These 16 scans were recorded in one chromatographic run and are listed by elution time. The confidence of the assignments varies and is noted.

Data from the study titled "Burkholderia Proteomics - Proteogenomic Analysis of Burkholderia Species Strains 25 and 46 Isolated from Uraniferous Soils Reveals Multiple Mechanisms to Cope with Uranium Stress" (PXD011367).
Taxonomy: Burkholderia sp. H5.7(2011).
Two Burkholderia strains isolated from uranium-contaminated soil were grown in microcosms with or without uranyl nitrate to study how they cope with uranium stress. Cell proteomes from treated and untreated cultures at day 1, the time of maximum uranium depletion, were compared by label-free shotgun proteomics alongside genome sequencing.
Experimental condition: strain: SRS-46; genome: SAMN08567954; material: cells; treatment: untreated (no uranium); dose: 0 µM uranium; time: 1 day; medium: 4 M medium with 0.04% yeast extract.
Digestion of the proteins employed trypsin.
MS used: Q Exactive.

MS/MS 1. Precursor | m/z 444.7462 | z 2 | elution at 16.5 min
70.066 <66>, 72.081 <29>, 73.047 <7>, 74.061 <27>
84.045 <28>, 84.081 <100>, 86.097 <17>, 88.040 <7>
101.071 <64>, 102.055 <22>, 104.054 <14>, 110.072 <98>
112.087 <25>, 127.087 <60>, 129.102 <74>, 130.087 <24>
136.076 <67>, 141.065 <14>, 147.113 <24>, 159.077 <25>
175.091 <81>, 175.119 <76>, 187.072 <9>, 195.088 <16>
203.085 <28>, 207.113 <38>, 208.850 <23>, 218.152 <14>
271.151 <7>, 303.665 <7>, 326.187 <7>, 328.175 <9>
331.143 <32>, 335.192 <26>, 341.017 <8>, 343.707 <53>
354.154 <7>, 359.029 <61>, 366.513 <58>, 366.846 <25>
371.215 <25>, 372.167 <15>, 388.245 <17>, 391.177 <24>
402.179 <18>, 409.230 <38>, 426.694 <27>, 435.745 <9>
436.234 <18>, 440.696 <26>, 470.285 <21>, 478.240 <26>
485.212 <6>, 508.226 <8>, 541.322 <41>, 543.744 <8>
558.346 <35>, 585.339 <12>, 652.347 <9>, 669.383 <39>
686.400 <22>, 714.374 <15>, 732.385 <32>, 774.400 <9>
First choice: AMQAVGRR (very strong)
Labelled peaks:
ion	m/z
Imm-V	72.08
Imm-Q-NH3	84.05
Imm-Q	101.07
Imm-M	104.05
Imm-R-NH3	112.09
a2	175.09
y1	175.12
b2	203.09
b3	331.14
y6-NH3++	335.19
y6++	343.71
y3-NH3	371.22
y3	388.25
b4	402.18
y7++	409.23
precursor-H2O++	435.75
precursor-NH3++	436.23
y4-NH3	470.29
y5-NH3	541.32
y5	558.35
y6-NH3	669.38
y6	686.40
b7	714.37

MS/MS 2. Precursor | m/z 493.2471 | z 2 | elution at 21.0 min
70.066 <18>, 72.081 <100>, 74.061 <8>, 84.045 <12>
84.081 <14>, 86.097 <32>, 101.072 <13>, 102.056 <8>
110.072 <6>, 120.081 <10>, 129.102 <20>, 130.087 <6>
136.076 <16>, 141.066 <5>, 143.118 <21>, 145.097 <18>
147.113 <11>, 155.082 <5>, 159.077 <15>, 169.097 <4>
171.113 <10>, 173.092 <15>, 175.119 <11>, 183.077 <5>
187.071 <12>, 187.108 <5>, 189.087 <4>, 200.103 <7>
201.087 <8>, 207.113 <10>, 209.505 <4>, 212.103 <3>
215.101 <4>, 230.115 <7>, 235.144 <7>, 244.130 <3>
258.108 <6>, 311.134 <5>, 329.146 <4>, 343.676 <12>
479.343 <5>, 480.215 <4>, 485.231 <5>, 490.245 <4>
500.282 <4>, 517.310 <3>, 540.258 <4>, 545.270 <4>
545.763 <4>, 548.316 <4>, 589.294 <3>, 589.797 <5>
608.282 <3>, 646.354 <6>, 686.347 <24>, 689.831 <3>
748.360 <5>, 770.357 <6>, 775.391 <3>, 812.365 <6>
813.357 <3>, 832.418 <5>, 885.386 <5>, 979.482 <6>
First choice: GELPNEAQK (strong)
Labelled peaks:
ion	m/z
Imm-P	70.07
Imm-E-H2O	84.05
Imm-K-NH3	84.08
Imm-L/I	86.10
Imm-Q	101.07
Imm-E	102.06
y1-H2O	129.10
y1-NH3	130.09
y1	147.11
a2	159.08
b2	187.07
int. EAQ-H2O	311.13
int. EAQ	329.15
y6++	343.68
y5	589.29
y6	686.35

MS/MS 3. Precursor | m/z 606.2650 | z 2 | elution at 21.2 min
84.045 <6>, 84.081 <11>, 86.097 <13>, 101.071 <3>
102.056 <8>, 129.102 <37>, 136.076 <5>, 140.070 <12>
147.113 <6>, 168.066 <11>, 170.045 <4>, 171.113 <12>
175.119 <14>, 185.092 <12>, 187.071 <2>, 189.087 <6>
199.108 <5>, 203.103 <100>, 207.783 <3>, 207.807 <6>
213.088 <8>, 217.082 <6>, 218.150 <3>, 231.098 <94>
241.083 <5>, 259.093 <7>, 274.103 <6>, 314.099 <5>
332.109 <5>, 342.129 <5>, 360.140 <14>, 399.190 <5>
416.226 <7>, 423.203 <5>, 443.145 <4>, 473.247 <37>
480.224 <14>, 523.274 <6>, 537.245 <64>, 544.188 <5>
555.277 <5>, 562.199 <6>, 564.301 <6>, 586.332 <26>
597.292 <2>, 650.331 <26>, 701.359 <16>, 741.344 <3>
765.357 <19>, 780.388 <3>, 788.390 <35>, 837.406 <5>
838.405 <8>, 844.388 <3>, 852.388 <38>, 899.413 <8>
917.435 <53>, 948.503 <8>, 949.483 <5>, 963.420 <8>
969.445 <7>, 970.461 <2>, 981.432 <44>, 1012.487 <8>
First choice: TEESDLGGTM(ox)R (very strong)
Labelled peaks:
ion	m/z
Imm-E-H2O	84.05
Imm-L/I	86.10
Imm-E	102.06
int. LG	171.11
y1	175.12
int. ES-CO	189.09
a2	203.10
b2-H2O	213.09
int. ES	217.08
b2	231.10
int. EE-H2O	241.08
int. EE	259.09
int. ESD-H2O	314.10
int. ESD	332.11
b3-H2O	342.13
b3	360.14
y4-CH4SO	416.23
y3	423.20
y5-CH4SO	473.25
y4	480.22
y5	537.25
b5-H2O	544.19
b5	562.20
y6-CH4SO	586.33
y6	650.33
y7-CH4SO	701.36
y7	765.36
y8-CH4SO	788.39
y8	852.39
y9-CH4SO	917.44
y9-H2O	963.42
y9	981.43

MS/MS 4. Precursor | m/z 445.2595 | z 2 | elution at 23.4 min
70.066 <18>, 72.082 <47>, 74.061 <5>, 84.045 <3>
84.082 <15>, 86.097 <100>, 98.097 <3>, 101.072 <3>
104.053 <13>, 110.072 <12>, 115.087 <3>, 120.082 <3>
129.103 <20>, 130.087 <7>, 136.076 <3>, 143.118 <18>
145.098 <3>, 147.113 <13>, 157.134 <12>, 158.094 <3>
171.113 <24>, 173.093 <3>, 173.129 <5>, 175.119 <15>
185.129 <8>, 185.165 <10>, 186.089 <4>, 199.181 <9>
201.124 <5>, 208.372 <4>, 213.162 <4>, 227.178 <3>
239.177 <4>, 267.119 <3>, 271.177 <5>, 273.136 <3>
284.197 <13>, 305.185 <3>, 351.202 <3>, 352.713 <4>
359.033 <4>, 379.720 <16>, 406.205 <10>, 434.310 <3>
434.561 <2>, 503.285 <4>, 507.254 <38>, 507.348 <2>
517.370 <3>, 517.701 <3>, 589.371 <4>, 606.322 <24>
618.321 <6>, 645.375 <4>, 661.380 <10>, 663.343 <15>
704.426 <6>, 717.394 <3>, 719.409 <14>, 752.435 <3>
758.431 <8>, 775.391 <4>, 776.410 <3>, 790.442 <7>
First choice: VALVTGSSR (weak); else VAIVTGSSR (weak)
Mass alone cannot separate the I and L versions.
Labelled peaks, assuming the first:
ion	m/z
Imm-V	72.08
Imm-T	74.06
Imm-L/I	86.10
a2	143.12
int. AL-CO	157.13
y1-NH3	158.09
b2	171.11
int. VT-CO	173.13
y1	175.12
int. AL	185.13
int. LV-CO	185.17
int. VT	201.12
int. LV	213.16
b3	284.20
y7-H2O++	351.20
y4	406.21
y5	507.25
y6	606.32
y7	719.41
y8	790.44

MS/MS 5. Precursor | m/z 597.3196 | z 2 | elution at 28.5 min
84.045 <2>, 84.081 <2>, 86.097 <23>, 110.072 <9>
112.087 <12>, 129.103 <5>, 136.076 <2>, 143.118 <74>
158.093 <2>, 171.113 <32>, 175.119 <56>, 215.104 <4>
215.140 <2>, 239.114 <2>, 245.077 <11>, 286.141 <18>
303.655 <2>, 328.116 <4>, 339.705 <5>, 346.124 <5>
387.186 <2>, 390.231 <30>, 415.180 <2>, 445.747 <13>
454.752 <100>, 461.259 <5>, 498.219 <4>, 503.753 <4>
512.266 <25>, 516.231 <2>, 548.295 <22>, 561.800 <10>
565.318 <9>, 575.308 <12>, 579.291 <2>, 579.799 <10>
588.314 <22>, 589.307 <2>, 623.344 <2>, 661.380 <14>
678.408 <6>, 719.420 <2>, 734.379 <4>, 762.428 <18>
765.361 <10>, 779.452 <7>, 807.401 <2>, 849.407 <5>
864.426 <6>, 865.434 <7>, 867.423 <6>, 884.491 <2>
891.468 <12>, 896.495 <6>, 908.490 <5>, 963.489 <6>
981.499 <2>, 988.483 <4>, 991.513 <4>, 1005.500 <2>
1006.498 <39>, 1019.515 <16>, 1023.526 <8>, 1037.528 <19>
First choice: AVDETLSFRR (very strong)
Labelled peaks:
ion	m/z
Imm-E-H2O	84.05
Imm-L/I	86.10
Imm-R-NH3	112.09
a2	143.12
y1-NH3	158.09
b2	171.11
y1	175.12
int. VD	215.10
int. TL	215.14
int. DE	245.08
b3	286.14
int. DET-H2O	328.12
y5++	339.71
int. DET	346.12
a4	387.19
y6++	390.23
b4	415.18
y7-H2O++	445.75
y7++	454.75
y3-NH3	461.26
b5-H2O	498.22
y8-NH3++	503.75
y8++	512.27
b5	516.23
y4-NH3	548.30
y9++	561.80
y4	565.32
precursor-H2O++	588.31
y5-NH3	661.38
y5	678.41
y6-NH3	762.43
y6	779.45
y7-NH3	891.47
y7	908.49
y8-NH3	1006.50
b9	1019.52
y8	1023.53

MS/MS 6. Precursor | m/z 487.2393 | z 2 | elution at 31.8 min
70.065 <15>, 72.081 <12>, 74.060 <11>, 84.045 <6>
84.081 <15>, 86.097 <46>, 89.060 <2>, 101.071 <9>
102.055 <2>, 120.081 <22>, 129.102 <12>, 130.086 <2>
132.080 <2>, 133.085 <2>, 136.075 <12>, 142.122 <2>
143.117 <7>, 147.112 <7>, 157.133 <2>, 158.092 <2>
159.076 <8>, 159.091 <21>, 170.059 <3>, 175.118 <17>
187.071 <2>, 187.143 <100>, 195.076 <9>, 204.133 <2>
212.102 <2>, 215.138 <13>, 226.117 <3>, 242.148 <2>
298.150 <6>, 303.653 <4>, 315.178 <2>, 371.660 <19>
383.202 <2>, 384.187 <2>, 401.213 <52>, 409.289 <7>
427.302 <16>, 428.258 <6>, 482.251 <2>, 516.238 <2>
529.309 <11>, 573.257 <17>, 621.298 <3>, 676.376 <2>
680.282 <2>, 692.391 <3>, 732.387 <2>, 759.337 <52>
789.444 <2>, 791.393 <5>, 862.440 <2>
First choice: TIWGDPER (very strong)
Labelled peaks:
ion	m/z
Imm-P	70.07
a1	74.06
Imm-E-H2O	84.05
Imm-L/I	86.10
Imm-E	102.06
y1-NH3	158.09
Imm-W	159.09
y1	175.12
a2	187.14
b2	215.14
y6-NH3++	371.66
b3-H2O	383.20
y3-NH3	384.19
b3	401.21
y4	516.24
b5	573.26
y6	759.34

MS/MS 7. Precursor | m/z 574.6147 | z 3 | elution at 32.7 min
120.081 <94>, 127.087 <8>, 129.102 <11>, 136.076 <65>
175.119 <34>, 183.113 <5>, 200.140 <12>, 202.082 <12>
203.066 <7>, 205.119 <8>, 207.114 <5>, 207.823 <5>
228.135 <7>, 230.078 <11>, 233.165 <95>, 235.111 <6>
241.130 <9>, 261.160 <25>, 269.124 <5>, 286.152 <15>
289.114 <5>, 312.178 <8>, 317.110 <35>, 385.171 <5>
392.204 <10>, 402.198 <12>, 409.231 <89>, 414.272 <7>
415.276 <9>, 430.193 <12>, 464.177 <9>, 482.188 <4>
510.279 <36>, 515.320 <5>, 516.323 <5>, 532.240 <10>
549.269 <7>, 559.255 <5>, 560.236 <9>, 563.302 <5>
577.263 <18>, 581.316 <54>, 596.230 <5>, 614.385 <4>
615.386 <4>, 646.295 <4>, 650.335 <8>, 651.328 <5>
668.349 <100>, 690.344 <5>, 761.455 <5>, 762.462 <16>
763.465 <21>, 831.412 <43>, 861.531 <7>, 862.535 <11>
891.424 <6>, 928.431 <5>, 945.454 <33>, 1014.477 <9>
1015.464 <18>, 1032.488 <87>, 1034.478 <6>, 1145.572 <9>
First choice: IFSDNIANYSATSYR (strong)
Labelled peaks:
ion	m/z
Imm-F	120.08
Imm-Y	136.08
y1	175.12
a2	233.17
b2	261.16
int. SDN	317.11
int. SDNI	430.19
int. FSDN	464.18
a5	549.27
b5-H2O	559.26
b5-NH3	560.24
b5	577.26
b6	690.34
y9-H2O	1014.48
y9-NH3	1015.46
y9	1032.49
y10	1145.57

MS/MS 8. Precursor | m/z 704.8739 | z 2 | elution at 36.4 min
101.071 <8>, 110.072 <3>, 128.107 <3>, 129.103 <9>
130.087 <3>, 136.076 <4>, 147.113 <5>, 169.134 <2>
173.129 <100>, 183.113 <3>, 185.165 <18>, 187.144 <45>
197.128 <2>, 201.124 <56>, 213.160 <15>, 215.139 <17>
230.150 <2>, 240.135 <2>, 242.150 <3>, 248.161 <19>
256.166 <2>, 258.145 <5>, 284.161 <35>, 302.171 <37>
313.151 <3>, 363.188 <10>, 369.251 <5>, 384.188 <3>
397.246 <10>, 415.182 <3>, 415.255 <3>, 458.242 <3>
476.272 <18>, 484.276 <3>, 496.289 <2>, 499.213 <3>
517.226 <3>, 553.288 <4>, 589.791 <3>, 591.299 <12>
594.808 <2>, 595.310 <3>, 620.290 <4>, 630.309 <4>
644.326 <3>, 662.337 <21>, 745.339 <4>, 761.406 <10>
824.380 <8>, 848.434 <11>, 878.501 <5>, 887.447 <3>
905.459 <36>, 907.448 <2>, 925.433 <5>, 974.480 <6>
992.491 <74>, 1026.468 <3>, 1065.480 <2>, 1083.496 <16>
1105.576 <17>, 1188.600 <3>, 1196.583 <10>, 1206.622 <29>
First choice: LVIGTTGFTDEQK (strong)
Labelled peaks:
ion	m/z
Imm-Q	101.07
y1-H2O	129.10
y1-NH3	130.09
y1	147.11
a2	185.17
b2	213.16
y2-NH3	258.15
y11-H2O++	589.79
y5	620.29
y7	824.38
y8	925.43
y9	1026.47
y10-H2O	1065.48
y10	1083.50
y11	1196.58
Likely co-fragmented peptide: TVTLSGSVADLDTK (2+, m/z 703.88): b2 201.12, y2 248.16, b3 302.17, y3 363.19, b4 415.26, y4 476.27, y5 591.30, y6 662.34, y7 761.41, y8 848.43, y9 905.46, y10 992.49, y11 1105.58, y12 1206.62

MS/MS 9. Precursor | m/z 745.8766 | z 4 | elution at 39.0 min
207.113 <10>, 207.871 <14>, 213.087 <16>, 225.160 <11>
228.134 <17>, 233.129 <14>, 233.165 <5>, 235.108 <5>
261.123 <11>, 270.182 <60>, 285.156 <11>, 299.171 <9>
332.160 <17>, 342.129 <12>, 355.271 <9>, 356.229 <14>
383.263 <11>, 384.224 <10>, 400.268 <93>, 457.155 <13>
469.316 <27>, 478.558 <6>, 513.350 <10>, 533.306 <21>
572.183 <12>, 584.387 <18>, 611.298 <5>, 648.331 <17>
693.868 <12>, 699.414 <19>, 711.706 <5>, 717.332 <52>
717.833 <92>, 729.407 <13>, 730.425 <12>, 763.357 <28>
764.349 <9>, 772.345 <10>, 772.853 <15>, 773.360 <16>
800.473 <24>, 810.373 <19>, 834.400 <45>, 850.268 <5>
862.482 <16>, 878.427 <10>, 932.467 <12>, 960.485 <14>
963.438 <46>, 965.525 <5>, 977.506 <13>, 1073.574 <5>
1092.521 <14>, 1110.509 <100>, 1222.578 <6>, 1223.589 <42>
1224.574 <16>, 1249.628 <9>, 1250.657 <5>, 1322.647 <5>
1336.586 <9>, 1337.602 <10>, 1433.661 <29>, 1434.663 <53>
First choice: LKGAVPYAYTANLGQPDEDDYDAIPKR (strong)
Labelled peaks:
ion	m/z
b2-NH3	225.16
int. GAV	228.13
int. NLG	285.16
int. ANL	299.17
int. PYA	332.16
int. PDE	342.13
int. KGAV	356.23
y3	400.27
int. PDED	457.16
b5	469.32
y12+++	478.56
y4	513.35
int. PDEDD	572.18
y5	584.39
y10++	611.30
y6	699.41
y12++	717.33
y13-H2O++	772.35
y13-NH3++	772.85
y13-NH3++ 13C	773.36
b8	800.47
y7	862.48
y8-NH3	960.49
y8	977.51
y9	1092.52
y11	1336.59
y12	1433.66

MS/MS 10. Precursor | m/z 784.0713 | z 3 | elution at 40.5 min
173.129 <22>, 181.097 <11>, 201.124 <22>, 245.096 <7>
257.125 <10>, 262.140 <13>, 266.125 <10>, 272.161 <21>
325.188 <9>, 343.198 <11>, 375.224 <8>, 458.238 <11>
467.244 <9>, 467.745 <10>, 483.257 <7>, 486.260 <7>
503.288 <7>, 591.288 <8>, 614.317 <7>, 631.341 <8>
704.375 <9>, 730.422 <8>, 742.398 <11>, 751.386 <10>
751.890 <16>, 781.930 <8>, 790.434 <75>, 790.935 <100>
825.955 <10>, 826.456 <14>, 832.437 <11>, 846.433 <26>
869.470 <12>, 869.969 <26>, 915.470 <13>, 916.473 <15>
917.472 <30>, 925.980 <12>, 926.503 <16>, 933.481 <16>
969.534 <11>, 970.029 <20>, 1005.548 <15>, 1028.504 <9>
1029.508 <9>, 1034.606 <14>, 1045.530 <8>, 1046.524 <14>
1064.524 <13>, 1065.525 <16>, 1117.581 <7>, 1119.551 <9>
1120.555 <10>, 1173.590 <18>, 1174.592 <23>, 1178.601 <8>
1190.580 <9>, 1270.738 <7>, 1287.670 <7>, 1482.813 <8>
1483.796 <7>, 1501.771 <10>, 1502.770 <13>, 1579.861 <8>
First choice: AGHPLDLQTMIGAQASQQQLDK (weak); else AGHPLDLQTMIGAQASQQQIDK (weak)
Mass alone cannot separate the I and L versions.
Labelled peaks, assuming the first:
ion	m/z
int. GAQ	257.13
y2	262.14
b3	266.13
int. LQT-H2O	325.19
int. LQT	343.20
y3	375.22
b9-H2O++	458.24
b9++	467.24
y4-NH3	486.26
y4	503.29
b6	591.29
y5-NH3	614.32
y5	631.34
b7	704.38
b8	832.44
y7	846.43
b9-H2O	915.47
b9-H2O 13C	916.47
y8	917.47
b9	933.48
y9-NH3	1028.50
y9-NH3 13C	1029.51
y9	1045.53
b10	1064.52
b10 13C	1065.53
y11	1173.59
y11 13C	1174.59

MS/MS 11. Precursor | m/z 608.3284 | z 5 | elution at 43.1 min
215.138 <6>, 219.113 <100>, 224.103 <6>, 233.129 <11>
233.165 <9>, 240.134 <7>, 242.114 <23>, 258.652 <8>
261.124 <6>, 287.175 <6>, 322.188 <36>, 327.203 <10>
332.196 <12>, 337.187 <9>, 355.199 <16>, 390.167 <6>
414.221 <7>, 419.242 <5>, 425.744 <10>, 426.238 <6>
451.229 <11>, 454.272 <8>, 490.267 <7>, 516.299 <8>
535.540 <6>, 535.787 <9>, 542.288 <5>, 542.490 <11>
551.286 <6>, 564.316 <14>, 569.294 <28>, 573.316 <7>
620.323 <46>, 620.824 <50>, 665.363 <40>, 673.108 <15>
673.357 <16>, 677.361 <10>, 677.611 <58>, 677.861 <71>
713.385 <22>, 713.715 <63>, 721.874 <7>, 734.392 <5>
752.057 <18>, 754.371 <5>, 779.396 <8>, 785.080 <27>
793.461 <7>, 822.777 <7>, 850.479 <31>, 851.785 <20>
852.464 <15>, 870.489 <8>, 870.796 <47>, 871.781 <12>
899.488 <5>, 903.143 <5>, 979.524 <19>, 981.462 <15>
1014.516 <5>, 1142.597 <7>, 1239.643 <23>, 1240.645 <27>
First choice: AFLPGSLVDTRPVKDTTPYEGKTLEFR (strong)
Labelled peaks:
ion	m/z
b2	219.11
int. PGS-H2O	224.10
int. PGS	242.11
y2	322.19
b3	332.20
int. LPGS	355.20
int. PYE	390.17
y7++	425.74
y3	451.23
y8++	490.27
y4	564.32
int. PGSLVD	569.29
y10++	620.32
y10++ 13C	620.82
y5	665.36
y18+++	713.39
y6	793.46
y7	850.48
y8	979.52
y9	1142.60
y10	1239.64
y10 13C	1240.65

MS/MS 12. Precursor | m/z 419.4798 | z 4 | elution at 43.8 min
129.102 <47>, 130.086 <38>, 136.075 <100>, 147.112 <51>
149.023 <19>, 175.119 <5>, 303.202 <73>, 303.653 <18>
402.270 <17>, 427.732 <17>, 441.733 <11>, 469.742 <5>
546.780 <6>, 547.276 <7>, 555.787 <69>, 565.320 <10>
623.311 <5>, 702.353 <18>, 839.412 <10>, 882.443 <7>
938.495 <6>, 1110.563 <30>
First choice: ATVHRPGYLDYVGVK (strong)
Labelled peaks:
ion	m/z
y1-H2O	129.10
y1-NH3	130.09
Imm-Y	136.08
y1	147.11
y3	303.20
y4	402.27
b8++	441.73
b10-H2O++	546.78
b10-NH3++	547.28
b10++	555.79
b5	565.32
y8-H2O	938.50
b10	1110.56

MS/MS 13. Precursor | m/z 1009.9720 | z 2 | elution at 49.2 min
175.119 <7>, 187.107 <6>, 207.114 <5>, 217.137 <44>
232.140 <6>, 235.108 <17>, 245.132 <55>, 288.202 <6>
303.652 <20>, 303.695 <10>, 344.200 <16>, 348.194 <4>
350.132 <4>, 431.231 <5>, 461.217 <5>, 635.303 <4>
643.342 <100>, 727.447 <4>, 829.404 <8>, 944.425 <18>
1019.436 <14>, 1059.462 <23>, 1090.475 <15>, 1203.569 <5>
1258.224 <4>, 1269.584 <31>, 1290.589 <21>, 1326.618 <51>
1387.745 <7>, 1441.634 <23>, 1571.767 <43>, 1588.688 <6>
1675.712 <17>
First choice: MLVSFDGPVDEADPEELR (very strong)
Labelled peaks:
ion	m/z
y1	175.12
int. VS	187.11
a2	217.14
b2	245.13
y2	288.20
b3	344.20
int. SFD	350.13
b4	431.23
y11++	635.30
y5	643.34
y7	829.40
y11	1269.58
y12	1326.62
y13	1441.63
y14	1588.69
y15	1675.71
Likely co-fragmented peptide: YALTPALSLAGSYTYTDGR (2+, m/z 1010.51): y2 232.14, b2 235.11, b3 348.19, y9 1019.44, y10 1090.48, y11 1203.57, y12 1290.59, y15 1571.77

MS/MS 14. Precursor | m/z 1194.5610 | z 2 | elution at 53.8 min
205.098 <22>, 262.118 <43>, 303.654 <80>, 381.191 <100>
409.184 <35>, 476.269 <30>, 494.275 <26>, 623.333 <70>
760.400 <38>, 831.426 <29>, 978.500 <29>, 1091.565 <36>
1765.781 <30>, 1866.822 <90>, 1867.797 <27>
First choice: GFGFITSDNGGEDLFAHFSEIK (strong)
Labelled peaks:
ion	m/z
b2	205.10
b3	262.12
a4	381.19
b4	409.18
y4	476.27
y5	623.33
y6	760.40
y7	831.43
y8	978.50
b17	1765.78
y17	1866.82

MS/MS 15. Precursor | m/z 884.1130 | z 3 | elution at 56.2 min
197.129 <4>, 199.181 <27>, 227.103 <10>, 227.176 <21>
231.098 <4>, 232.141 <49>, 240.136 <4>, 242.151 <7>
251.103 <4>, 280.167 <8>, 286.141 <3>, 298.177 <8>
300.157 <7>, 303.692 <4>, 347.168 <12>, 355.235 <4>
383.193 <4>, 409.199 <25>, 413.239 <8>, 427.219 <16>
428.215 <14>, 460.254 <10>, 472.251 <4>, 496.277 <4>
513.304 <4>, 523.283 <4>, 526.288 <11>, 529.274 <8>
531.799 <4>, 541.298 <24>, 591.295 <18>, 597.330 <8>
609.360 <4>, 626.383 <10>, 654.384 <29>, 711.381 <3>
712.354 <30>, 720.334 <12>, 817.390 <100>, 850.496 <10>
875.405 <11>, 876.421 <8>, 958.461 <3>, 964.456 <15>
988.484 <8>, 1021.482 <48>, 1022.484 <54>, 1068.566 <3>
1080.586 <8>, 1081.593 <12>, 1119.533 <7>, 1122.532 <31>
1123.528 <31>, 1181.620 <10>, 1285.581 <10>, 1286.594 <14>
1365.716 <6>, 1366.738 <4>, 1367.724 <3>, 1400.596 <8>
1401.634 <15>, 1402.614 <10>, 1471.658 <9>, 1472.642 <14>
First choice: LLADAGLPVTEVADYTGFPEMLDGR (very strong)
Labelled peaks:
ion	m/z
int. PV	197.13
a2	199.18
int. PE	227.10
b2	227.18
int. TE	231.10
y2	232.14
int. AGL	242.15
int. PVT-H2O	280.17
int. VAD	286.14
int. PVT	298.18
int. LAD	300.16
y3	347.17
y7++	409.20
b4	413.24
int. PVTE	427.22
y4	460.25
a6	513.30
b6-H2O	523.28
int. PVTEV	526.29
b6	541.30
y5	591.30
a7	626.38
b7	654.38
y6	720.33
y7	817.39
b9	850.50
y8	964.46
y9	1021.48
y9 13C	1022.48
b11	1080.59
y21++	1119.53
y10	1122.53
y10 13C	1123.53
y11	1285.58
y11 13C	1286.59
b14	1365.72
y12	1400.60
y13	1471.66

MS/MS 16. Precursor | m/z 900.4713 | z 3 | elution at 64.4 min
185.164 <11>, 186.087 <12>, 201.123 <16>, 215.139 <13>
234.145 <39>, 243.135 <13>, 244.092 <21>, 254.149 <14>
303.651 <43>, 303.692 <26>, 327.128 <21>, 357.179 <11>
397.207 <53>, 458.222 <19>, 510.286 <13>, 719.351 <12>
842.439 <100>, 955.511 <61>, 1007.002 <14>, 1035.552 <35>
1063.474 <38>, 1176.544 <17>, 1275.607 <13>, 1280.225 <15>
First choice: AGDTIAM(ox)TQSAIVLENLIGQFLYSK (strong)
Labelled peaks:
ion	m/z
int. GQ	186.09
int. TI	215.14
y2	234.15
int. LE	243.14
b3	244.09
b4-H2O	327.13
y3	397.21
b5	458.22
y4	510.29
y7	842.44
y8	955.51
b11	1063.47
b12	1176.54
b13	1275.61